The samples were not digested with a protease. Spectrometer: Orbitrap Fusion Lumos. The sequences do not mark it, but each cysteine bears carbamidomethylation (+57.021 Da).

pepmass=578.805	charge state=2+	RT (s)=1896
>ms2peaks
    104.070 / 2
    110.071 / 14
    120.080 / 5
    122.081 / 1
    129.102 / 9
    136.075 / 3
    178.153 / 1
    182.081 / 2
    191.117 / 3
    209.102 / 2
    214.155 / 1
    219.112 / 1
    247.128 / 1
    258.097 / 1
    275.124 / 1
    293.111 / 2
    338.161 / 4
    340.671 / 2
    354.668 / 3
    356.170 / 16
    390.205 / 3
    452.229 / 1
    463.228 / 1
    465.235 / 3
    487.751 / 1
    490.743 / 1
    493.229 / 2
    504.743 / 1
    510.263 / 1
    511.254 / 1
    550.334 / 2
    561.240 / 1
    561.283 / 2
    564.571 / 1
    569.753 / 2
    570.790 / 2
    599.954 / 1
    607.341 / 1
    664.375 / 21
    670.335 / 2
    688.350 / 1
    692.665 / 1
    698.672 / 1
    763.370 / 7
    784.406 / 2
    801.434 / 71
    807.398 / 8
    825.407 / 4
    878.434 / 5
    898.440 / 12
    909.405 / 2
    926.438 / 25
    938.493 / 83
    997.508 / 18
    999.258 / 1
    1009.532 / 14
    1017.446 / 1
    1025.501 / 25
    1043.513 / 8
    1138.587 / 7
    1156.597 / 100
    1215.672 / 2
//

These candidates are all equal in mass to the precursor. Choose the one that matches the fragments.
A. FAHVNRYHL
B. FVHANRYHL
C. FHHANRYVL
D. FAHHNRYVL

FAHHNRYVL, option D.

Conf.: very strong, 99%
Ions assigned: y4 550.334; y5 664.375; y6 801.434; y7 938.493; y8 1009.532; b2 219.112; b3 356.170; b4 493.229; b6 763.370; b7 926.438; b8 1025.501; y6-17 784.406; b3-18 338.161; b7-17 909.405; b8-17^2 504.743; a2 191.117; a4 465.235; a7 898.440; a8 997.508; precursor 1156.597; internal AH 209.102; internal HH-28 247.128; internal HH 275.124; immonium H 110.071; immonium F 120.080; immonium Y 136.075